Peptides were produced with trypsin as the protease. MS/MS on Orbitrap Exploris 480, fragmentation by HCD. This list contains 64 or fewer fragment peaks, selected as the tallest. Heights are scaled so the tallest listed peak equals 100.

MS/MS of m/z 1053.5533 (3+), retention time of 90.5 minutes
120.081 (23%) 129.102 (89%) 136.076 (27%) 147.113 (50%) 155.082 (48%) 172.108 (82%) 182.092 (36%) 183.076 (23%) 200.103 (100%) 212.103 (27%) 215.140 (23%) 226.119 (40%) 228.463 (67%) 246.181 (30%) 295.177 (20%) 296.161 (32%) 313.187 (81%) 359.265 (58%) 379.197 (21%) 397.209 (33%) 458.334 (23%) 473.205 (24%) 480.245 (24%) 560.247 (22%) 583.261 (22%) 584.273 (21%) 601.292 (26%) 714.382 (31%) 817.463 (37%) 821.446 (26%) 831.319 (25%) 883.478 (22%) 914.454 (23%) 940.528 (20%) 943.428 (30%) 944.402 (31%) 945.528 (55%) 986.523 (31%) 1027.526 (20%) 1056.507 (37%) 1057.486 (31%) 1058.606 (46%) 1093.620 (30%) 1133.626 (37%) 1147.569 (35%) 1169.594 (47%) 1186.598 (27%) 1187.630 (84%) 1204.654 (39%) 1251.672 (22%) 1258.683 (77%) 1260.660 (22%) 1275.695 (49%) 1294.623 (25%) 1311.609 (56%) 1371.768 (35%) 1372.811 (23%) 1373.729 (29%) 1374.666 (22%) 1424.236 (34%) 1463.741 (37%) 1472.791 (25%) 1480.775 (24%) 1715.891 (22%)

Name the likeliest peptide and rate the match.
1) QALTTCDDILIKQDQTLAELQNNMVLVK | 99%

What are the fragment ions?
{"129.102": "y(1)-H2O", "147.113": "y(1)", "172.108": "a(2)", "182.092": "b(2)-H2O", "183.076": "b(2)-NH3", "200.103": "b(2)", "215.140": "internal-LT", "246.181": "y(2)", "295.177": "b(3)-H2O", "296.161": "b(3)-NH3", "313.187": "b(3)", "359.265": "y(3)", "397.209": "b(4)-NH3", "458.334": "y(4)", "817.463": "y(7)", "831.319": "b(8)-NH3", "943.428": "b(9)-H2O", "944.402": "b(9)-NH3", "945.528": "y(8)", "1056.507": "b(10)-H2O", "1057.486": "b(10)-NH3", "1058.606": "y(9)", "1169.594": "b(11)-H2O", "1204.654": "y(21)-H2O^2", "1258.683": "y(11)", "1371.768": "y(12)", "1715.891": "y(15)"}

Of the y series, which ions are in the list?
y1, y2, y3, y4, y7, y8, y9, y11, y12 and y15.

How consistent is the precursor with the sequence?
The m/z should be 1053.5527 in theory, so the error is +0.6 ppm.

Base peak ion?
m/z 200.103 is identified as b(2), representing the first 2 residues (QA), charge 1+.

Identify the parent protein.
Kinesin-like protein KIF20A (KIF20A, O95235), residues 773 to 800.